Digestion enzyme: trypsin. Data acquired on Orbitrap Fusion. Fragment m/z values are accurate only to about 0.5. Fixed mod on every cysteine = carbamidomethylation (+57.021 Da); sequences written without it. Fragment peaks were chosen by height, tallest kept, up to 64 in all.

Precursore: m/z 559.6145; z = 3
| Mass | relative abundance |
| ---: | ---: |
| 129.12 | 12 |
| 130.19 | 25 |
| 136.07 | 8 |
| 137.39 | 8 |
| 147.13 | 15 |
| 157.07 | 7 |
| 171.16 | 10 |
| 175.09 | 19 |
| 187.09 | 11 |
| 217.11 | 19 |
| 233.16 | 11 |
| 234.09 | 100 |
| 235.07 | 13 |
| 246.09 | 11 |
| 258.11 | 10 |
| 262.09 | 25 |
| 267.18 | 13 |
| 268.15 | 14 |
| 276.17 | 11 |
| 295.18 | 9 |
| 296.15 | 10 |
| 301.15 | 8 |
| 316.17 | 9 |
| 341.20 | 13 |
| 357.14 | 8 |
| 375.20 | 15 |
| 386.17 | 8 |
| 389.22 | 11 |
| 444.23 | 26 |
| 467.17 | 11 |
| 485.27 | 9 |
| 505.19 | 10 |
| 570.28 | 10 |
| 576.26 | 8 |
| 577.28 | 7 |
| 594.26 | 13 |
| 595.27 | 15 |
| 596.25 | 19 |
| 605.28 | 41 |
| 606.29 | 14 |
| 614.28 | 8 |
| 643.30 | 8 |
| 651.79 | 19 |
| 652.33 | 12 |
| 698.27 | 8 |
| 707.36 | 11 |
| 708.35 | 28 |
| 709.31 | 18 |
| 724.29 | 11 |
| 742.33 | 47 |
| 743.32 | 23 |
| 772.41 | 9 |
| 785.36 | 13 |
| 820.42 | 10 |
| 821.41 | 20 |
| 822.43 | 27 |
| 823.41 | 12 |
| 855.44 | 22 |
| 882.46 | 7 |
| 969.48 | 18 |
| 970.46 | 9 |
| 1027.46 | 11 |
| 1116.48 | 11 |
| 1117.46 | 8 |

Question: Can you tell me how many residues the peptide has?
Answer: Number of residues: 14.

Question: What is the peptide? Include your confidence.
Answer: NFLGEFNLHSELEK (99%)

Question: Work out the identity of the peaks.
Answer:
- 234.09: a(2)
- 742.33: y(6)
- 605.28: y(5)
- 708.35: b(6) or y(12) 2+
- 822.43: b(7)
- 262.09: b(2)
- 743.32: y(6) iso1
- 855.44: y(7)
- 651.79: y(11) 2+
- 969.48: y(8)
- 147.13: y(1)
- 375.20: b(3)
- 606.29: y(5) iso1
- 823.41: b(7) iso1
- 129.12: y(1)-H2O
- 276.17: y(2)
- 1116.48: y(9)
- 389.22: y(3)
- 258.11: y(2)-H2O
- 970.46: y(8) iso1
- 485.27: y(8) 2+
- 1117.46: y(9) iso1
- 357.14: b(3)-H2O

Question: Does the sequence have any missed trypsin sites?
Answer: None present.

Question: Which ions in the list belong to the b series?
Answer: b2, b3 and b7.